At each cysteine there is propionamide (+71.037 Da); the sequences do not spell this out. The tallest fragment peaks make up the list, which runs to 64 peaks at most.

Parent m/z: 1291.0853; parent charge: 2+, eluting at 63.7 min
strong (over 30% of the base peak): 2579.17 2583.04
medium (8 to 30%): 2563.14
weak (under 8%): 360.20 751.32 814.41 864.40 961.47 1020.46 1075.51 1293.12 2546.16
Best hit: TQTEYQLSSPDQQNFPDLEGQR
Est. probability: 0.90
Other candidates: none found
Molecular formula: C109H165N31O42; Calculated mass: 2580.1728 Da; Matched intensity: 9%; Protein match: Neuron-specific vesicular protein calcyon (CALY, Q9NYX4); Precursor neutral mass: 2580.156 Da; Order taken from the database: T1-Q6, S8-Q13, P16-E19, G20-R22
Assigned peaks:
  814.41 y7+
  360.20 y3+
  961.47 y8+
  751.32 b6+
  864.40 b7+
  1075.51 y9+
  1020.46 b9-H2O+

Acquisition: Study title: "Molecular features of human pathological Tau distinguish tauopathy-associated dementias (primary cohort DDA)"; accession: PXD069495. Organism(s): Homo sapiens. Pathological Tau was isolated from post-mortem brains of people with different tauopathies (Alzheimer disease, familial AD, chronic traumatic encephalopathy, corticobasal degeneration, Pick's disease, progressive supranuclear palsy, dementia with Lewy bodies) and healthy controls to map disease-specific post-translational modifications. This subset holds data-dependent acquisition runs of sarkosyl-insoluble Tau fractions from Alzheimer disease and chronic traumatic encephalopathy cases. Sample conditions: material: cerebral cortex; clinical group: chronic traumatic encephalopathy; extract: sarkosyl-insoluble fraction. Digest: trypsin. The experiment used timsTOF Pro as its mass spectrometer.